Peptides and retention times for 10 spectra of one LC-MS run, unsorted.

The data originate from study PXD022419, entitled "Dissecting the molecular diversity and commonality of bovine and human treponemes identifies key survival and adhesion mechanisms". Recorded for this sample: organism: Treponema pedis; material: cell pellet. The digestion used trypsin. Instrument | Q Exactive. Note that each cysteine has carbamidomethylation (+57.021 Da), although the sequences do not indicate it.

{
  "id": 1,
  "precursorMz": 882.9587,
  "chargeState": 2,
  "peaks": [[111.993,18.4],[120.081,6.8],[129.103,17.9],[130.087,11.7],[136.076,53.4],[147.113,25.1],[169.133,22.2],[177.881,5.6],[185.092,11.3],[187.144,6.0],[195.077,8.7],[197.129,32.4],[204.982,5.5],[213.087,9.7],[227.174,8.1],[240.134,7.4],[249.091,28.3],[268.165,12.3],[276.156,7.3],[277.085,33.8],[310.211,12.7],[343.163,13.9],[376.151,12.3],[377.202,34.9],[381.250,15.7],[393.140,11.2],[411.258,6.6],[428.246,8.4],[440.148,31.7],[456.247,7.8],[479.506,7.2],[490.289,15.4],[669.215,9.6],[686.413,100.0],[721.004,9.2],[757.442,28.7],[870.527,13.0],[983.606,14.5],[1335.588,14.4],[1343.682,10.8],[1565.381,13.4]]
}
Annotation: 147.113 (y1), 276.156 (y2), 377.202 (y3), 490.289 (y4), 686.413 (y6), 757.442 (y7), 870.527 (y8), 983.606 (y9), 277.085 (b2), 440.148 (b3), 669.215 (b5), 129.103 (y1-H2O), 130.087 (y1-NH3), 213.087 (b2-CH4SO), 376.151 (b3-CH4SO), 249.091 (a2), 169.133 (internal PV-CO), 197.129 (internal PV), 227.174 (internal IL), 268.165 (internal APV), 310.211 (internal PVL), 343.163 (internal NDI), 381.250 (internal IAPV), 393.140 (internal YND), 411.258 (internal PVLT), 456.247 (internal NDIL), 136.076 (imm(Y))
Sequence: M[Oxidation]EYNDILIAPVLTEK (0.99)
RT: 59.8 min

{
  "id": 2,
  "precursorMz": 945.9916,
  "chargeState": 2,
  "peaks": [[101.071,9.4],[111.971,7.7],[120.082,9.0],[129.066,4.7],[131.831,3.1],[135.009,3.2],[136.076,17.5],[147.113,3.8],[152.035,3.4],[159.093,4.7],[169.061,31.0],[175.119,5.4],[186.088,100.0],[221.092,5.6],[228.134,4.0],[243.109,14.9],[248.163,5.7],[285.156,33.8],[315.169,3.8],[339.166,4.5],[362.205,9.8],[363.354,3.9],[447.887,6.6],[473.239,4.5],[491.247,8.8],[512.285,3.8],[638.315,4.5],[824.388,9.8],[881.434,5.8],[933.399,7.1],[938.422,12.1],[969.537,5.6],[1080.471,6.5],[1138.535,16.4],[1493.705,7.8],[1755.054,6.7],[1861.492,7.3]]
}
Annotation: 147.113 (y1), 248.163 (y2), 362.205 (y3), 491.247 (y4), 638.315 (y5), 824.388 (y6), 938.422 (y7), 1138.535 (y9), 186.088 (b2), 285.156 (b3), 512.285 (b5), 473.239 (y4-H2O), 169.061 (b2-NH3), 228.134 (internal QV), 243.109 (internal NQ), 315.169 (internal SLN), 101.071 (imm(Q)), 120.082 (imm(F)), 159.093 (imm(W))
Sequence: GQVLNQLSLNWFENTK (0.99)
RT: 63.6 min

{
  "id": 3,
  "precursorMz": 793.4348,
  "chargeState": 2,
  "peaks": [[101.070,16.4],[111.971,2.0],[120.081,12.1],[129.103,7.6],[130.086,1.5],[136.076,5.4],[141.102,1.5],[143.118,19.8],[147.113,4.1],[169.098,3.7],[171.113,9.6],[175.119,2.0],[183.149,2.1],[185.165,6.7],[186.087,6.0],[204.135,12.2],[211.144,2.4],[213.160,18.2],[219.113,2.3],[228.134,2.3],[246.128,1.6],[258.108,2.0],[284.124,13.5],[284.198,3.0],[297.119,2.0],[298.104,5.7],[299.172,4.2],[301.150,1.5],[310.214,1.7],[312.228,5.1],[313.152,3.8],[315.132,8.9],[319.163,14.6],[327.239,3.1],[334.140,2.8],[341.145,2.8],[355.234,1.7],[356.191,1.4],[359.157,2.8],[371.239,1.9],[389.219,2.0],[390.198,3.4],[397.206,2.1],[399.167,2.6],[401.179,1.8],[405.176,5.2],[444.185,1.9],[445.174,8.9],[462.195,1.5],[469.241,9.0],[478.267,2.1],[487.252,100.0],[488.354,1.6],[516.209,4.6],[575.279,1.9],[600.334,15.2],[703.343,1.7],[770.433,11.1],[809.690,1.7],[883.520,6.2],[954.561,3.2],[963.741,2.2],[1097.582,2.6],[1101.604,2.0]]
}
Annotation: 147.113 (y1), 204.135 (y2), 319.163 (y3), 390.198 (y4), 487.252 (y5), 600.334 (y6), 770.433 (y8), 883.520 (y9), 954.561 (y10), 171.113 (b2), 299.172 (b3), 356.191 (b4), 703.343 (b7), 129.103 (y1-H2O), 130.086 (y1-NH3), 301.150 (y3-H2O), 469.241 (y5-H2O), 143.118 (a2), 141.102 (internal PA-CO), 169.098 (internal PA), 183.149 (internal IP-CO), 186.087 (internal QG), 211.144 (internal IP), 219.113 (internal FA), 228.134 (internal VQ), 284.124 (internal PAD), 284.198 (internal IGI), 297.119 (internal QGE-H2O), 315.132 (internal QGE), 334.140 (internal GEF), 341.145 (internal PADG), 355.234 (internal AIGI), 389.219 (internal FAIG), 397.206 (internal IPAD), 405.176 (internal GEFA), 462.195 (internal QGEF), 101.070 (imm(Q)), 120.081 (imm(F))
Sequence: AVQGEFAIGIIPADGK (0.99)
RT: 54.2 min

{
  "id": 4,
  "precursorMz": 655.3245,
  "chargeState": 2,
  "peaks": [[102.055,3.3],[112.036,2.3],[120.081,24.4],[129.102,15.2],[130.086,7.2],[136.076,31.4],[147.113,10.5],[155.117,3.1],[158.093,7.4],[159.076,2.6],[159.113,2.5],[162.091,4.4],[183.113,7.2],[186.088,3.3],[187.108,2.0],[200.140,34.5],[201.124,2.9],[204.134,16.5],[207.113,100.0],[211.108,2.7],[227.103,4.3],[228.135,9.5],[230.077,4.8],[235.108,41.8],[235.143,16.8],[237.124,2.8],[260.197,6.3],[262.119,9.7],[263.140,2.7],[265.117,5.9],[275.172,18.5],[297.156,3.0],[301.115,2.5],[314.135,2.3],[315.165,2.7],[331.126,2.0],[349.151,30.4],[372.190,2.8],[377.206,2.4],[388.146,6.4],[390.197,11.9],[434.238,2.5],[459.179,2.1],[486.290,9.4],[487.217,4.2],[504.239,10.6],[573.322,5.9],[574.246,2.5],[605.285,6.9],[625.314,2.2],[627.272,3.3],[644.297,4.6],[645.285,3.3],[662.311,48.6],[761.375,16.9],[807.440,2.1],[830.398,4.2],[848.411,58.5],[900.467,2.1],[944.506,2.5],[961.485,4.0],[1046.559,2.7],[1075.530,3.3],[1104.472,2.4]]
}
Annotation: 147.113 (y1), 204.134 (y2), 275.172 (y3), 390.197 (y4), 504.239 (y5), 605.285 (y6), 662.311 (y7), 761.375 (y8), 848.411 (y9), 961.485 (y10), 1075.530 (y11), 235.108 (b2), 349.151 (b3), 129.102 (y1-H2O), 130.086 (y1-NH3), 187.108 (y2-NH3), 372.190 (y4-H2O), 487.217 (y5-NH3), 644.297 (y7-H2O), 645.285 (y7-NH3), 830.398 (y9-H2O), 207.113 (a2), 159.076 (internal GT), 183.113 (internal IS-H2O), 200.140 (internal NI-CO), 201.124 (internal IS), 228.135 (internal NI), 230.077 (internal ND), 262.119 (internal FN), 297.156 (internal NIS-H2O), 301.115 (internal NDA), 315.165 (internal NIS), 331.126 (internal TND), 388.146 (internal GTND), 120.081 (imm(F))
Sequence: SFNISVGTNDAGK (0.99)
RT: 36.8 min

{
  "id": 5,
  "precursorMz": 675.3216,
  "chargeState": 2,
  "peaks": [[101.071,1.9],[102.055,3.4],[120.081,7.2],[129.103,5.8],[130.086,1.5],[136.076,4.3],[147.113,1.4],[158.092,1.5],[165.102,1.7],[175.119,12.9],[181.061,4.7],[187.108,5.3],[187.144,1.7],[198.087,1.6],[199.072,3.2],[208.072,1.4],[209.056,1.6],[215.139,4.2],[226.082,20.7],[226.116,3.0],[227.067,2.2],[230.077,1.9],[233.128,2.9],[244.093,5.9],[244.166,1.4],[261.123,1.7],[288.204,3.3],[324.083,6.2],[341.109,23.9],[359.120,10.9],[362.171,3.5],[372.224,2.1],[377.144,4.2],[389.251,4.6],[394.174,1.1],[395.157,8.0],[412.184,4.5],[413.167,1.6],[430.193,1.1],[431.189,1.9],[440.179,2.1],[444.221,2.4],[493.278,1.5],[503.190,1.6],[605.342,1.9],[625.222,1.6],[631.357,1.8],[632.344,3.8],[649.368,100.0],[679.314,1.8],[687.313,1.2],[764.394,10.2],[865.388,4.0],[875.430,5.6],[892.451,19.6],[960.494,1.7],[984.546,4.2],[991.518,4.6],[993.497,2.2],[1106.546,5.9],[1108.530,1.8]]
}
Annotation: 175.119 (y1), 288.204 (y2), 389.251 (y3), 649.368 (y5), 764.394 (y6), 892.451 (y7), 991.518 (y8), 1106.546 (y9), 244.093 (b2), 359.120 (b3), 158.092 (y1-NH3), 372.224 (y3-NH3), 631.357 (y5-H2O), 632.344 (y5-NH3), 875.430 (y7-NH3), 226.082 (b2-H2O), 227.067 (b2-NH3), 341.109 (b3-H2O), 440.179 (b4-H2O), 102.055 (a1), 187.144 (internal TL-CO), 215.139 (internal TL), 230.077 (internal ND), 233.128 (internal PY-CO), 261.123 (internal PY), 362.171 (internal PYT), 101.071 (imm(Q)), 136.076 (imm(Y))
Sequence: ENDVQDPYTLR (0.99)
RT: 35.5 min

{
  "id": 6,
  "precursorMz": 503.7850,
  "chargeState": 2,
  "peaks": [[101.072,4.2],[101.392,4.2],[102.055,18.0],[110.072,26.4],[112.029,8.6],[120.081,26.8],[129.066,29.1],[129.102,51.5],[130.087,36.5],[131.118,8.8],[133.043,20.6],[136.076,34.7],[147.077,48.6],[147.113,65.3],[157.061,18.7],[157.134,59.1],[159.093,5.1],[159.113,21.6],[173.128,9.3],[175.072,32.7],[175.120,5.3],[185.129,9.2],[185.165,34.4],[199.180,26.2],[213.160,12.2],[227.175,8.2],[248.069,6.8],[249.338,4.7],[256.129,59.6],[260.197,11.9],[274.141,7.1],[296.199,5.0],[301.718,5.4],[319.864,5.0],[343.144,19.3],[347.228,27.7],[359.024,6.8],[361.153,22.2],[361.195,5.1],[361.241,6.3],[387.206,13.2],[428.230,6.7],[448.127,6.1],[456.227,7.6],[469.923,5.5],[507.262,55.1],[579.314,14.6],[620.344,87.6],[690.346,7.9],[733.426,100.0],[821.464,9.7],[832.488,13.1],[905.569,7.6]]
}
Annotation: 147.113 (y1), 260.197 (y2), 347.228 (y3), 507.262 (y4), 620.344 (y5), 733.426 (y6), 832.488 (y7), 175.072 (b2), 274.141 (b3), 129.102 (y1-H2O), 130.087 (y1-NH3), 157.061 (b2-H2O), 256.129 (b3-H2O), 147.077 (a2), 185.165 (internal VL-CO), 199.180 (internal LL-CO), 213.160 (internal VL), 227.175 (internal LL), 248.069 (internal CS), 343.144 (internal LCS-H2O), 361.153 (internal LCS), 387.206 (internal LLC), 133.043 (imm(C(cam)))
Sequence: SSVLLCSLK (0.99)
RT: 39.5 min

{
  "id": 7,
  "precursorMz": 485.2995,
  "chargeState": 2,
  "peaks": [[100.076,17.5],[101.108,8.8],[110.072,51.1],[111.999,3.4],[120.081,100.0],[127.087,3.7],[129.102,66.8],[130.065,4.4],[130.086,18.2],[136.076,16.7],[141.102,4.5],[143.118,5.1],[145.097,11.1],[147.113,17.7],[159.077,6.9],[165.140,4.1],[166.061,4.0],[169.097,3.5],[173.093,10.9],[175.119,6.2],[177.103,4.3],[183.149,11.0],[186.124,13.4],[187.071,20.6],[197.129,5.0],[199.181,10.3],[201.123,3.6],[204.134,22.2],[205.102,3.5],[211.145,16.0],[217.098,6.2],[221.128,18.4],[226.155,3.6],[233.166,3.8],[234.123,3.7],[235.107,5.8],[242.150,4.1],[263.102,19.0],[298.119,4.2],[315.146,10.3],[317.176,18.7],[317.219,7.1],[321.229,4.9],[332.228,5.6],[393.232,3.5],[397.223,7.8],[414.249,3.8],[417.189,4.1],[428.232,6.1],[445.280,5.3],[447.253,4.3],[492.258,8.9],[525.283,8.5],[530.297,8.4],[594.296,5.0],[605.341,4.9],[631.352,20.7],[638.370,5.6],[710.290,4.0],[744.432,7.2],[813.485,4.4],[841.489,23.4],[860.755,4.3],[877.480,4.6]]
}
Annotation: 147.113 (y1), 204.134 (y2), 317.219 (y3), 445.280 (y4), 631.352 (y5), 744.432 (y6), 841.489 (y7), 226.155 (b2), 129.102 (y1-H2O), 130.086 (y1-NH3), 186.124 (y2-H2O), 321.229 (b3-H2O), 101.108 (a1)
Sequence: KPLWQLGK (0.99)
RT: 41.0 min

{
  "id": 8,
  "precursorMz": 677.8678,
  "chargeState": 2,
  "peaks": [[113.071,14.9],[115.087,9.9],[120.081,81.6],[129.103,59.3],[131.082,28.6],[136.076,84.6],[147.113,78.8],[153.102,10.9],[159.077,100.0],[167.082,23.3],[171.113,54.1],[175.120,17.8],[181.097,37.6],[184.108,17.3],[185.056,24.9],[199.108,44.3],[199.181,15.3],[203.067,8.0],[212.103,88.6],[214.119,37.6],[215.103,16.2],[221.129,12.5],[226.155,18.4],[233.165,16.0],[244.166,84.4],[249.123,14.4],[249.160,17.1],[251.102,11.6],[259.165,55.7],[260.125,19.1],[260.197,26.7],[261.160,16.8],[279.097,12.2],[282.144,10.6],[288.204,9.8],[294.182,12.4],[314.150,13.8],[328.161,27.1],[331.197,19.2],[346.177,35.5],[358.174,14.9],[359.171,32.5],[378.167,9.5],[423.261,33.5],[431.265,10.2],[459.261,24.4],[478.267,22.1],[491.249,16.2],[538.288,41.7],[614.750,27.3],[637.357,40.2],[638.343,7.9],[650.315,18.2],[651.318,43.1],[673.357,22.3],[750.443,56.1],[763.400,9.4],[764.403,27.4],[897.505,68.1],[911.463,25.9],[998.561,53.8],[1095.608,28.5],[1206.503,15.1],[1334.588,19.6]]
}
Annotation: 147.113 (y1), 260.197 (y2), 423.261 (y3), 538.288 (y4), 637.357 (y5), 750.443 (y6), 897.505 (y7), 998.561 (y8), 1095.608 (y9), 159.077 (b2), 260.125 (b3), 129.103 (y1-H2O), 131.082 (a2), 346.177 (internal PTF), 378.167 (internal VDY), 459.261 (internal PTFL), 491.249 (internal LVDY), 673.357 (internal PTFLVD), 120.081 (imm(F)), 136.076 (imm(Y))
Sequence: TGTPTFLVDYLK (0.99)
Probably mixed in: DDPNFLGDFSPK [z=2] - 244.166 (y2), 331.197 (y3), 478.267 (y4), 650.315 (y6), 763.400 (y7)
RT: 58.7 min

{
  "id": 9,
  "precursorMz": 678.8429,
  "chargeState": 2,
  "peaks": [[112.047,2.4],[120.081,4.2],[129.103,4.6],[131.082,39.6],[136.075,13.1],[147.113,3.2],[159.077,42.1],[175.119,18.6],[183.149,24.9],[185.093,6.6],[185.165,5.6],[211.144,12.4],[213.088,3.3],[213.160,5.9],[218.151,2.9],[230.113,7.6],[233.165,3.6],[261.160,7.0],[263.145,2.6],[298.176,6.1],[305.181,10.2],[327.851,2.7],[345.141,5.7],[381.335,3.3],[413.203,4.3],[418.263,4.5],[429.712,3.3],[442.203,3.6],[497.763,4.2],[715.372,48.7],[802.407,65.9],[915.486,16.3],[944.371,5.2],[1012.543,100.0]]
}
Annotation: 175.119 (y1), 715.372 (y6), 802.407 (y7), 915.486 (y8), 1012.543 (y9), 159.077 (b2), 230.113 (b3), 345.141 (b4), 131.082 (a2), 183.149 (internal PI-CO), 185.093 (internal SP), 211.144 (internal PI), 213.088 (internal DP), 298.176 (internal PIS), 413.203 (internal DPIS)
Sequence: SAADPISPSNIER (0.99)
RT: 34.0 min

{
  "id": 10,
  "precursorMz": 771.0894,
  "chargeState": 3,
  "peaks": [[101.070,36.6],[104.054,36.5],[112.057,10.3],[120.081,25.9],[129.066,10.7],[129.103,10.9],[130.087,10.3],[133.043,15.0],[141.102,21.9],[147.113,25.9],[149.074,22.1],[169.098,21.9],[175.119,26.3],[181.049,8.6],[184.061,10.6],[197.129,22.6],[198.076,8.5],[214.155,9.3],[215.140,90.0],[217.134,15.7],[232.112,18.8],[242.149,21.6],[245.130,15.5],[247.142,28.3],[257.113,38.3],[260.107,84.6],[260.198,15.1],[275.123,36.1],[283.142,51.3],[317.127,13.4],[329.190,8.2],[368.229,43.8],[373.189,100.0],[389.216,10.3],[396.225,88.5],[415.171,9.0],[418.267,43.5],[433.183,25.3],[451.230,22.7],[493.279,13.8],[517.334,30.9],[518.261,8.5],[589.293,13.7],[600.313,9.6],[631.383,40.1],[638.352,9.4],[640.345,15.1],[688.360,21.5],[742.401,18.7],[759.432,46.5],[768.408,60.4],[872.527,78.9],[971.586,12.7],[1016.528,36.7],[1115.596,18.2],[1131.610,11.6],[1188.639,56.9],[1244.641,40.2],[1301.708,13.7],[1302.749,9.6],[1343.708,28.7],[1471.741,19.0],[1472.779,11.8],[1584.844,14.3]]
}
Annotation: 147.113 (y1), 260.198 (y2), 418.267 (y4), 517.334 (y5), 631.383 (y6), 759.432 (y7), 872.527 (y8), 971.586 (y9), 1131.610 (y10), 1188.639 (y11), 1301.708 (y12), 638.352 (b7), 129.103 (y1-H2O), 130.087 (y1-NH3), 742.401 (y7-NH3), 215.140 (a2), 283.142 (internal PAGG), 317.127 (internal GCV), 373.189 (internal PFQ), 389.216 (internal FQI), 396.225 (internal PAGGL), 493.279 (internal PAGGLP), 101.070 (imm(Q)), 120.081 (imm(F)), 133.043 (imm(C(cam)))
Sequence: EIPAGGLPFQIGCVIQNVGTLK (0.99)
RT: 74.7 min